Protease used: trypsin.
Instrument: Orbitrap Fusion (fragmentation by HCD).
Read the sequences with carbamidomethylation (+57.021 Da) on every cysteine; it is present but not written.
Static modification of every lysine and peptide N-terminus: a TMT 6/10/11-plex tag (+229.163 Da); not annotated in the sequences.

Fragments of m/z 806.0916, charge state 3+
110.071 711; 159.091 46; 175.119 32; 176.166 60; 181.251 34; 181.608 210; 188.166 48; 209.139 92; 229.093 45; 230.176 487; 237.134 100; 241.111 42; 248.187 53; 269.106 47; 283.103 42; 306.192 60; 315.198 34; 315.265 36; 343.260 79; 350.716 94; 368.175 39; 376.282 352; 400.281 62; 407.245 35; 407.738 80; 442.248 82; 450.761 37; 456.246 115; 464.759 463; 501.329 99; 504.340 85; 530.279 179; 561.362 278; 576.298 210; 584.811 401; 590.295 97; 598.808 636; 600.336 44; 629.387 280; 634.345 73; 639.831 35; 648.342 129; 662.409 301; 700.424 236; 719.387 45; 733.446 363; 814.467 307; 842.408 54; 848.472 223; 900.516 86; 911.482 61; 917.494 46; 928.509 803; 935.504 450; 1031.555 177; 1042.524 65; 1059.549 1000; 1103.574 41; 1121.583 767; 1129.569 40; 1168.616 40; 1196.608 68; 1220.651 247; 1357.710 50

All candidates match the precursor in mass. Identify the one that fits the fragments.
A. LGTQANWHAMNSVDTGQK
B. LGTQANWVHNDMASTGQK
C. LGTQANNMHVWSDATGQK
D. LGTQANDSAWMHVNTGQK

LGTQANNMHVWSDATGQK, option C. Matched b and y ions stand at 10 for A, 10 for B, 22 for C and 10 for D.

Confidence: 99%
Assignments:
376.282	y(1)
504.340	y(2)
561.362	y(3)
662.409	y(4)
733.446	y(5)
848.472	y(6)
935.504	y(7)
1121.583	y(8)
1220.651	y(9)
1357.710	y(10)
343.260	b(1)
400.281	b(2)
501.329	b(3)
629.387	b(4)
700.424	b(5)
814.467	b(6)
928.509	b(7)
1059.549	b(8)
1196.608	b(9)
598.808	b(9)(2+)
648.342	b(10)(2+)
842.408	b(13)(2+)
917.494	y(7)-18
1103.574	y(8)-18
911.482	b(7)-17
1042.524	b(8)-17
590.295	b(9)-17(2+)
639.831	b(10)-17(2+)
315.265	a(1)
900.516	a(7)
1031.555	a(8)
1168.616	a(9)
209.139	internal-HV-28
229.093	internal-NN
237.134	internal-HV
241.111	internal-MH-28
269.106	internal-MH
368.175	internal-MHV
110.071	Imm-H
159.091	Imm-W